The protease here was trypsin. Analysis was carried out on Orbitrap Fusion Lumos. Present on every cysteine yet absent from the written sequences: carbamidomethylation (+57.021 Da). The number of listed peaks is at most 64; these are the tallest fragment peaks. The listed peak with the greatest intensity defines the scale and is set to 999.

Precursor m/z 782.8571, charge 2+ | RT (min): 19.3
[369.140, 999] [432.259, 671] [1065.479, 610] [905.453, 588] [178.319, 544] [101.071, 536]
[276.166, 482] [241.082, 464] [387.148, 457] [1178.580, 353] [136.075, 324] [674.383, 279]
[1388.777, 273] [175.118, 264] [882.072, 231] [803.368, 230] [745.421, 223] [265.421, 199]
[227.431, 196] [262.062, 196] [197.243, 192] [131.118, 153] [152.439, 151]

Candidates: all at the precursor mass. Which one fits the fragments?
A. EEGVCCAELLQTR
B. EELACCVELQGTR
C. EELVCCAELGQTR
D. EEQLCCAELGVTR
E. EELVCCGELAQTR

D, sequence EEQLCCAELGVTR. Series b and y, matched ions: 2 for A, 2 for B, 2 for C, 9 for D and 2 for E.

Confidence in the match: 0.99
Peak annotations:
ion	m/z
Imm-Q	101.071
y1	175.118
b2-H2O	241.082
y2	276.166
b3-H2O	369.140
b3	387.148
y4	432.259
y6	674.383
y7	745.421
y8	905.453
y9	1065.479
y10	1178.580